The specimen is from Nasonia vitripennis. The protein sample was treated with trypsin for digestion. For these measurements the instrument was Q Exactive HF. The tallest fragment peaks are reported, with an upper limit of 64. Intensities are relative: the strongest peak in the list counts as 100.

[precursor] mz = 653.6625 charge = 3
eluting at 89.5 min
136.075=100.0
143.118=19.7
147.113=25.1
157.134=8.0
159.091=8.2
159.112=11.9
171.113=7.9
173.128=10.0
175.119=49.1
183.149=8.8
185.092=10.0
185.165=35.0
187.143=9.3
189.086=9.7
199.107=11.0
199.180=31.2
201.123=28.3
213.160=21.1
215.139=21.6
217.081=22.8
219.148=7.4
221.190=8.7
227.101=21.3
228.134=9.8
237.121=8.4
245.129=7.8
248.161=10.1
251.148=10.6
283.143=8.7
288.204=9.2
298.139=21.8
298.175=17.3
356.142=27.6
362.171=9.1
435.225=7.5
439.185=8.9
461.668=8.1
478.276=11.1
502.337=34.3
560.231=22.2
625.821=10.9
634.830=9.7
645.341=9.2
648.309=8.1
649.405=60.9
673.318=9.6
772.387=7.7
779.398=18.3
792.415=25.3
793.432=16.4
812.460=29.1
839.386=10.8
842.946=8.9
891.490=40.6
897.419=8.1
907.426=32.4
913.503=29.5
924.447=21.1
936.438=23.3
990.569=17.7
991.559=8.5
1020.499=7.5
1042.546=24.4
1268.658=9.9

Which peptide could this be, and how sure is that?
{"ESVFDIPEETYFTILR": "99%"}

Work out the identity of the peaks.
Imm-Y (136.075) | y1 (175.119) | a2 (189.086) | b2 (217.081) | y2 (288.204) | b3-H2O (298.139) | int VFD (362.171) | y4 (502.337) | b5-H2O (560.231) | y10-H2O++ (625.821) | y10++ (634.830) | y5 (649.405) | b6-H2O (673.318) | y6 (812.460) | y7 (913.503) | y8 (1042.546) | y10 (1268.658)